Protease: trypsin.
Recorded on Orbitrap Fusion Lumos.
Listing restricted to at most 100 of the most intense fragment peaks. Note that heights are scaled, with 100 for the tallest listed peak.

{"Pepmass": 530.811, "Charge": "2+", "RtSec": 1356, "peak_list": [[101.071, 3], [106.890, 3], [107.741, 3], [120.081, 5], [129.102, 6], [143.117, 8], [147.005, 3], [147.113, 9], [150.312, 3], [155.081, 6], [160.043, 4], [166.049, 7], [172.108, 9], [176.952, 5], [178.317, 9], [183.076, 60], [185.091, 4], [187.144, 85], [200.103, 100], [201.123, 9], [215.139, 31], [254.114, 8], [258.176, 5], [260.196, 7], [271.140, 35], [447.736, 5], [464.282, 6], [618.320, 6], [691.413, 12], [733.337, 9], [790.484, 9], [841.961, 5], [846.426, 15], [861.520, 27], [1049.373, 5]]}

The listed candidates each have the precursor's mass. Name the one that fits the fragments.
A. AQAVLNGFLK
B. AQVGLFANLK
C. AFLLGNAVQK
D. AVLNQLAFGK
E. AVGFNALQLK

AQAVLNGFLK, candidate A.

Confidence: 0.99
Fragment ions: 101.07 = Q immonium, 120.08 = F immonium, 129.10 = y1-H2O, 147.11 = y1, 172.11 = a2, 183.08 = b2-NH3, 200.10 = b2, 254.11 = b3-NH3, 260.20 = y2, 271.14 = b3, 464.28 = y4, 691.41 = y6, 790.48 = y7, 861.52 = y8